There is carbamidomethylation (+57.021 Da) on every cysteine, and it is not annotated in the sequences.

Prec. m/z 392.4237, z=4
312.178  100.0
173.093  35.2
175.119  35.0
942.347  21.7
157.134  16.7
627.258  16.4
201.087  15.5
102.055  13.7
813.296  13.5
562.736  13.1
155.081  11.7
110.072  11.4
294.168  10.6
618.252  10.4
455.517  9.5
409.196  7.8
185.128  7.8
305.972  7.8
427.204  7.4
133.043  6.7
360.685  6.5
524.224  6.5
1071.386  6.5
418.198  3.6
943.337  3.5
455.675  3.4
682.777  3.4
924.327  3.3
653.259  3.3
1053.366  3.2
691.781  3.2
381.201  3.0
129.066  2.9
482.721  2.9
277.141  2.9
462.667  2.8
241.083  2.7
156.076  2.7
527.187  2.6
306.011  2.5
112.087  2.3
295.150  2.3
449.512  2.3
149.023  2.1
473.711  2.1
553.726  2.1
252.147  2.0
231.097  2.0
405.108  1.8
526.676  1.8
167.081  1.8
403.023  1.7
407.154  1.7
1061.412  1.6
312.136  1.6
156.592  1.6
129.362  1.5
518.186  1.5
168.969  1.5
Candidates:
  LAEECEDRHN(+0.98)HR: 0.99
Mods: deamidation on N10 | Formula: C61H95N23O24S | Theoretical neutral mass: 1565.6641 Da | Matched intensity: 72% | Backbone bonds with an ion: 9 of 11 | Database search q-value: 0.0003 | Protein match: YmaF family (CD630_36200, Q181M3) | Protein's organism: Clostridioides difficile
Peak identities:
312.178  100.0 = y2
173.093  35.2 = internal AE-CO
175.119  35.0 = y1
942.347  21.7 = ?
157.134  16.7 = a2
627.258  16.4 = y9++
201.087  15.5 = internal AE
102.055  13.7 = Imm-E
813.296  13.5 = ?
562.736  13.1 = y8++
155.081  11.7 = ?
110.072  11.4 = Imm-H
294.168  10.6 = y2-H2O
618.252  10.4 = y9-H2O++
455.517  9.5 = ?
409.196  7.8 = y6-H2O++
185.128  7.8 = b2
305.972  7.8 = ?
427.204  7.4 = y3
133.043  6.7 = Imm-C(cam)
360.685  6.5 = y5++
524.224  6.5 = internal DRHN(+0.98)
1071.386  6.5 = ?
418.198  3.6 = y6++
943.337  3.5 = ?
455.675  3.4 = ?
682.777  3.4 = y10-H2O++
924.327  3.3 = ?
653.259  3.3 = ?
1053.366  3.2 = ?
691.781  3.2 = y10++
381.201  3.0 = ?
129.066  2.9 = ?
482.721  2.9 = y7++
277.141  2.9 = ?
462.667  2.8 = ?
241.083  2.7 = ?
156.076  2.7 = ?
527.187  2.6 = ?
306.011  2.5 = ?
112.087  2.3 = Imm-R-NH3
295.150  2.3 = y2-NH3
449.512  2.3 = ?
149.023  2.1 = ?
473.711  2.1 = y7-H2O++
553.726  2.1 = y8-H2O++
252.147  2.0 = ?
231.097  2.0 = ?
405.108  1.8 = internal CED
526.676  1.8 = ?
167.081  1.8 = ?
403.023  1.7 = ?
407.154  1.7 = ?
1061.412  1.6 = ?
312.136  1.6 = ?
156.592  1.6 = y2++
129.362  1.5 = ?
518.186  1.5 = ?
168.969  1.5 = ?

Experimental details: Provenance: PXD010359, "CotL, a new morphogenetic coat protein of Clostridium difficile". Sample origin: Clostridioides difficile 630. Experimental condition: strain: 630; material: spores; extract: total spore proteins, urea 8 M. For digestion, trypsin was used. Instrument used: Q Exactive HF. Fragmentation used: HCD.